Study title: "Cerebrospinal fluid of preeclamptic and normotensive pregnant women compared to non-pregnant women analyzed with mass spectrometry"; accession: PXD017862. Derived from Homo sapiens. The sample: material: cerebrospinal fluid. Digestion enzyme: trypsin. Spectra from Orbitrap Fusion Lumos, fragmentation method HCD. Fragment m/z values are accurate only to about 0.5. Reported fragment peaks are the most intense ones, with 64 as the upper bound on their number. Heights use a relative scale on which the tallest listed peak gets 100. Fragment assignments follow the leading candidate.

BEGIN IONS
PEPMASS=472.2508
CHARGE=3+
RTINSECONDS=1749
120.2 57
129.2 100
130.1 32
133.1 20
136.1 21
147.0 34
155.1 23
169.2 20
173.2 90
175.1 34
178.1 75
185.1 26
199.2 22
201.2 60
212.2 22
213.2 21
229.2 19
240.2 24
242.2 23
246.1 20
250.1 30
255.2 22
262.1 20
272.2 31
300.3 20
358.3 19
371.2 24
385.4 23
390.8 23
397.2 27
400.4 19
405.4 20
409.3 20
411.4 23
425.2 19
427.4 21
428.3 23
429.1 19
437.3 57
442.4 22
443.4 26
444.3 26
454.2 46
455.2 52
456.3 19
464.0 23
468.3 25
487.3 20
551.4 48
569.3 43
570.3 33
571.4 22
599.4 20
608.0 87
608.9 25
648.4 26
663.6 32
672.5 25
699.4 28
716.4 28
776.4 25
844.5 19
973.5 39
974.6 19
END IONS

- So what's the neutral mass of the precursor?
  By the relation M = (m/z − 1.00728) × 3, M is 1413.731 Da.

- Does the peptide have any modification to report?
  No, none.

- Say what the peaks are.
  147.0 (y(1) +K); 250.1 (y(2) +C); 397.2 (y(3) +F); 199.2 (y(3)++); 468.3 (y(4) +A); 569.3 (y(5) +T); 716.4 (y(6) +F); 844.5 (y(7) +K); 973.5 (y(8) +E); 487.3 (y(8)++); 551.4 (y(9)++ +K); 608.0 (y(10)++ +L); 672.5 (y(11)++ +E); 201.2 (b(2) +AE); 442.4 (b(4) +LK); 699.4 (b(6) +EK); 129.2 (y(1)-H2O); 425.2 (b(4)-NH3); 173.2 (a(2)); 120.2 (F immonium); 974.6 (y(8) iso1)

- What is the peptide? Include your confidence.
  1) AELKEKFTAFCK	0.99